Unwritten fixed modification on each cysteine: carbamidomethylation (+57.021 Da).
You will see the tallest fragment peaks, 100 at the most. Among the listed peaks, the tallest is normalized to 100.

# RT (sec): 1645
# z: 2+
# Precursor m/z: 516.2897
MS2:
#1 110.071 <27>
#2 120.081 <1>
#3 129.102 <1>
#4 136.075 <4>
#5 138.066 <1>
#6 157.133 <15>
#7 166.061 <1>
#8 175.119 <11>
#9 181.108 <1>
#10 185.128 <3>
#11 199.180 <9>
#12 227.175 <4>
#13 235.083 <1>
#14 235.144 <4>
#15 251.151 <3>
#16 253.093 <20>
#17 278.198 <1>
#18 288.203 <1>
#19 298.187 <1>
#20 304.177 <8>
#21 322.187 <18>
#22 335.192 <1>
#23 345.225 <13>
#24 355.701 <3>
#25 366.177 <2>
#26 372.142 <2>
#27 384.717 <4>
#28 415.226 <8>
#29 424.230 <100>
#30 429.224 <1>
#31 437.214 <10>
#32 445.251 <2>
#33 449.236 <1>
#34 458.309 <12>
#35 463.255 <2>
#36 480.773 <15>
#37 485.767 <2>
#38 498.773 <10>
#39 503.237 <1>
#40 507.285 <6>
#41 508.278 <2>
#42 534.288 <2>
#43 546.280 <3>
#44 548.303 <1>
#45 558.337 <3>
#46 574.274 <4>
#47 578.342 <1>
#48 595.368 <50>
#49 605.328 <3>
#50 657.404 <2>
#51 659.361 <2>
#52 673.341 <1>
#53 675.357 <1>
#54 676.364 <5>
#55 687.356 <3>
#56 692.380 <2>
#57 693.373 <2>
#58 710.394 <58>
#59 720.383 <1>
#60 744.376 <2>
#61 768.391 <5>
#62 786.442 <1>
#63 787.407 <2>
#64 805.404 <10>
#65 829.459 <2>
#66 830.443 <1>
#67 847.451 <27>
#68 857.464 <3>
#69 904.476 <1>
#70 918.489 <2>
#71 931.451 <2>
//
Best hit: ALHDHLGLR (almost certain, 99%)
PTMs: none
Elemental formula: C45H74N16O12
Monoisotopic mass: 1030.5672 Da
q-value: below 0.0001
Protein match: Long-chain fatty acid transport protein 2 (SLC27A2, O14975)
Protein's organism: Homo sapiens
Stretches of unproven order: none
Ion assignments: 424.230 is y(7)++ | 710.394 is y(6) | 595.368 is y(5) | 110.071 is imm H | 847.451 is y(7) | 253.093 is internal HD | 322.187 is b(3) | 480.773 is y(8)++ | 157.133 is a(2) | 345.225 is y(3) | 458.309 is y(4) | 175.119 is y(1) | 437.214 is b(4) | 304.177 is b(3)-H2O | 415.226 is y(7)-H2O++ | 507.285 is precursor-H2O++ | 574.274 is b(5) | 251.151 is internal LH | 687.356 is b(6) | 857.464 is b(8) | 546.280 is a(5) | 355.701 is y(6)++ | 185.128 is b(2) | 693.373 is y(6)-NH3 | 692.380 is y(6)-H2O | 366.177 is internal LHD | 744.376 is b(7) | 659.361 is a(6) | 578.342 is y(5)-NH3 | 288.203 is y(2) | 298.187 is y(5)++ | 503.237 is internal LHDH

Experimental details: Derived from Homo sapiens. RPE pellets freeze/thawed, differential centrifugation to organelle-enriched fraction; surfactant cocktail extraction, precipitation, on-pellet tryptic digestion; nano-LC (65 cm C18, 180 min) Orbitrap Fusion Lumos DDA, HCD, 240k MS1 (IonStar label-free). Recorded for this sample: material: retinal pigment epithelium, organelle-enriched fraction; clinical group: no AMD (Minnesota Grading System stage 1). Digestion: trypsin. MS/MS acquired on Orbitrap Fusion Lumos.